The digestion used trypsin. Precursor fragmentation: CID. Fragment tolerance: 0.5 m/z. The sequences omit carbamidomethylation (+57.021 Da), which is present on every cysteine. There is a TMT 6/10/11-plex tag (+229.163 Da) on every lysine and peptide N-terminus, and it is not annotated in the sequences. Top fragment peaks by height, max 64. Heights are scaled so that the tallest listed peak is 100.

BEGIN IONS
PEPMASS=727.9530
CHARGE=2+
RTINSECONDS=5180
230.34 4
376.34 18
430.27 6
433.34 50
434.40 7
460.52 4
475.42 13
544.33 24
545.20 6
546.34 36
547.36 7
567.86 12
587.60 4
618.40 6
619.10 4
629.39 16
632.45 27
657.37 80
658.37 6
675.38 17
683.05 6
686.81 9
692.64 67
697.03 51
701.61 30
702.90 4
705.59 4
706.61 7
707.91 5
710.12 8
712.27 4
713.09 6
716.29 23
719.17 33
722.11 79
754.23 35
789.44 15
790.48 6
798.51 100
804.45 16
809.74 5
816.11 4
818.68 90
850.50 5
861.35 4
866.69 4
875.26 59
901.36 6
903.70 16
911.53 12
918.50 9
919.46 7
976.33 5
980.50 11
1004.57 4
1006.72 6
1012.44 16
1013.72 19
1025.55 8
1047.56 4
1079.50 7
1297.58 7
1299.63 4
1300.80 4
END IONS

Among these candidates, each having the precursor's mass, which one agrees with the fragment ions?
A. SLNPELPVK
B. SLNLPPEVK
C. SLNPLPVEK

Candidate B. Matched b and y ions by option: 8 for A, 12 for B and 8 for C.

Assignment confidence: 0.99
Annotation: y1+ 376.34, b2+ 430.27, y2+ 475.42, b3+ 544.33, b3+ 13C 545.20, a4+ 629.39, b4+ 657.37, b4+ 13C 658.37, y4+ 701.61, precursor-H2O++ 719.17, b5+ 754.23, y5+ 798.51, y6+ 911.53, b7+ 980.50, y7+ 1025.55, b8+ 1079.50